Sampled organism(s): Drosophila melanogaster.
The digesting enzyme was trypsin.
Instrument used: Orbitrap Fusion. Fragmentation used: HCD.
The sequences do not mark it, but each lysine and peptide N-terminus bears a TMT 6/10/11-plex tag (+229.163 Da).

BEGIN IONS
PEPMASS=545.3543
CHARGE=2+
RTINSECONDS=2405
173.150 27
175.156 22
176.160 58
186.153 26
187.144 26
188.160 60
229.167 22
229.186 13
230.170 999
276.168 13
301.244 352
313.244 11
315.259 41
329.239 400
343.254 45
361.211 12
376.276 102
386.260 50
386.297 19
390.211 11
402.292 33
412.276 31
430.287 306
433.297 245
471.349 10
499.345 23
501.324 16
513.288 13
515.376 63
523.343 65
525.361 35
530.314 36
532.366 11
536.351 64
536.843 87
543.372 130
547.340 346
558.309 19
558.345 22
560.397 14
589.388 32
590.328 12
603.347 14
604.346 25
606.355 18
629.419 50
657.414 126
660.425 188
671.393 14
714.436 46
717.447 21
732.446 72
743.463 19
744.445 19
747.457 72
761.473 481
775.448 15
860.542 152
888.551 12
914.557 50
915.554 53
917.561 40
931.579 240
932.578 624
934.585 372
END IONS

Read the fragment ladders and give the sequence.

A neutral mass of 1088.694 Da follows from the precursor at m/z 545.3543 with charge 2+.

The y-ion series, read from the C-terminus, with a start of 19.018 (water plus a proton):
y1 376.276: +357.258 = K(+229.16)
y2 433.297: +57.021 = G
y3 532.366: +99.069 = V
y4 589.388: +57.022 = G
y5 660.425: +71.037 = A
y6 747.457: +87.032 = S
Final y -> MH+: 342.24 = L/I with the terminal +229.16

b series (read from the N-terminus; start 1.007, a proton):
b1 343.254: +342.247 = L/I with the terminal +229.16
b2 430.287: +87.033 = S
b3 501.324: +71.037 = A
b4 558.345: +57.021 = G
b5 657.414: +99.069 = V
b6 714.436: +57.022 = G
The whole peptide (MH+ - H2O) lies 357.25 above the last b ion, matching K(+229.16)

The spectrum is assigned to ISAGVGK, calculated mass 1088.696 Da. The ladders do not distinguish L from I.

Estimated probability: 99%
Ion assignments: 376.28 = y1; 433.30 = y2; 532.37 = y3; 589.39 = y4; 660.43 = y5; 747.46 = y6; 343.25 = b1; 430.29 = b2; 501.32 = b3; 558.35 = b4; 657.41 = b5; 714.44 = b6; 412.28 = b2-H2O; 315.26 = a1; 402.29 = a2; 629.42 = a5; 536.35 = precursor-H2O^2; 536.84 = precursor-NH3^2; 230.17 = whole tag